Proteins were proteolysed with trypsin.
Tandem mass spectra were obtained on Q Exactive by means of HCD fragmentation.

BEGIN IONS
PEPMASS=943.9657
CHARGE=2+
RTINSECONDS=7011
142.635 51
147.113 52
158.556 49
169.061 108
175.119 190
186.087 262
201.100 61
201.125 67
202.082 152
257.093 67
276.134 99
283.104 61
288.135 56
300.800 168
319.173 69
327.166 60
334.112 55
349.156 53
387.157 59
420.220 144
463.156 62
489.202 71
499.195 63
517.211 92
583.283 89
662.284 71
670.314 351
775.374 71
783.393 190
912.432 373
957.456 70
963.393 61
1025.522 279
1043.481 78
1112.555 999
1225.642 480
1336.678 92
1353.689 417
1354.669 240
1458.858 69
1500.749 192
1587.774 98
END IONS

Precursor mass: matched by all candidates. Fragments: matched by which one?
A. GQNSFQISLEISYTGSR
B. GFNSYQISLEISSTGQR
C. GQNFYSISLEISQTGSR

A, i.e. GQNSFQISLEISYTGSR. A count of matched b and y ions gives 17 for A, 1 for B and 5 for C.

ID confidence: 0.99
Assigned peaks:
169.061  b2-NH3
175.119  y1
186.087  b2
201.125  int(IS)
202.082  int(NS)
276.134  int(FQ)
283.104  b3-NH3
319.173  y3
387.157  b4
420.220  y4
517.211  b5-NH3
583.283  y5
662.284  b6
670.314  y6
775.374  b7
783.393  y7
912.432  y8
1025.522  y9
1112.555  y10
1225.642  y11
1336.678  y12-NH3
1353.689  y12
1500.749  y13
1587.774  y14